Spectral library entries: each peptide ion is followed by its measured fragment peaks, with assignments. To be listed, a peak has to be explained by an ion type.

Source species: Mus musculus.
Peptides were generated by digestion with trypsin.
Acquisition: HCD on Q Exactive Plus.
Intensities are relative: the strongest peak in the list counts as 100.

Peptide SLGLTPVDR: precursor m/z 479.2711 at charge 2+
70.066 64 immonium P
72.081 15 immonium V
74.061 3 immonium T
86.097 78 immonium L/I
112.087 3 immonium R-NH3
143.118 5 internal-LG-CO
171.113 4 internal-LG
173.128 100 a2
175.119 27 y1
181.097 3 internal-TP-H2O
187.144 5 internal-LT-CO
199.107 9 internal-TP
201.123 26 b2
215.138 4 internal-LT
258.145 23 b3
272.161 4 internal-GLT
469.242 4 y4-NH3
486.266 30 y4
587.313 28 y5
700.397 7 y6
739.404 3 y7-H2O
757.418 56 y7
Assignment confidence: 99%